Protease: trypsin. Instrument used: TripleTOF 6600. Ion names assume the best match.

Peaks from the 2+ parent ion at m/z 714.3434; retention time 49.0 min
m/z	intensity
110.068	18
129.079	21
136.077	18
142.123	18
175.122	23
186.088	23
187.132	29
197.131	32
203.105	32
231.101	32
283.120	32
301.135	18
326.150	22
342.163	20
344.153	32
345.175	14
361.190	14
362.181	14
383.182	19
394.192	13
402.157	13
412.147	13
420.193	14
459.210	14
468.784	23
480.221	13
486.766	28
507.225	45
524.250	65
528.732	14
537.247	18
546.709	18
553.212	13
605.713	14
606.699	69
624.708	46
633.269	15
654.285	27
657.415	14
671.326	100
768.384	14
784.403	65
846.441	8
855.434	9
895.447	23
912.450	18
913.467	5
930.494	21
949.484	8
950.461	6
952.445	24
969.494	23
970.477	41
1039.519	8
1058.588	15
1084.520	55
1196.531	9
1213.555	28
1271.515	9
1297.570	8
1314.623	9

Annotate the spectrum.
175.12 y1 | 361.19 y3 | 524.25 y4 | 671.33 y5 | 784.40 y6 | 912.45 y7 | 969.49 y8 | 1084.52 y9 | 1213.56 y10 | 1314.62 y11 | 459.21 b4 | 344.15 y3-NH3 | 507.23 y4-NH3 | 654.29 y5-NH3 | 895.45 y7-NH3 | 952.45 y8-NH3 | 1196.53 y10-NH3 | 1297.57 y11-NH3 | 197.13 b2-H2O | 186.09 internal-GQ | 203.11 internal-TE-CO | 231.10 internal-TE | 136.08 Imm-Y

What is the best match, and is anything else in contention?
LTEDGQLFYGER
Match confidence: 99%

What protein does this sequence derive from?
SteA-like C-terminal domain-containing protein (Cgl1415, Q8NQL9), residues 108 to 119.

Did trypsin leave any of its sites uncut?
Zero missed sites.

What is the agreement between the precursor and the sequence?
The calculated value is m/z 714.3437, and the resulting error is -0.4 ppm.